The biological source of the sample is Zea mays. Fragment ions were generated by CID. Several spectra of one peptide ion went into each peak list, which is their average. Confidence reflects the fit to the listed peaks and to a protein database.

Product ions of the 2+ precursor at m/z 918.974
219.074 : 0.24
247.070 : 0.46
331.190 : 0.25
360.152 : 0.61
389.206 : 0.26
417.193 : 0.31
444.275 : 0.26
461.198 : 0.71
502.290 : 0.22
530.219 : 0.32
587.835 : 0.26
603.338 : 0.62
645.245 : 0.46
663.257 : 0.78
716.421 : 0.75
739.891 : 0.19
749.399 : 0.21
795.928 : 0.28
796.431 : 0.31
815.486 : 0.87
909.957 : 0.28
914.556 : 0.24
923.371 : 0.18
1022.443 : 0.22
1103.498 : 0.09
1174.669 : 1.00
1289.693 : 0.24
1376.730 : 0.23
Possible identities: {"DMLTSDPYVVLTLGGQK": 0.99}
Intensity explained: 92% | Bond coverage: 11 of 16
Matched peaks: 389.21 is y4, 502.29 is y5, 603.34 is y6, 716.42 is y7, 815.49 is y8, 914.56 is y9, 1174.67 is y11, 587.84 is y11^2, 1289.69 is y12, 1376.73 is y13, 795.93 is y15^2, 247.07 is b2, 360.15 is b3, 461.20 is b4, 663.26 is b6, 923.37 is b8, 1022.44 is b9, 530.22 is b5-H2O, 645.25 is b6-H2O, 1103.50 is b10-H2O, 219.07 is a2, 909.96 is parent-H2O^2, 417.19 is internal LTSD, 796.43 is y15^2 iso1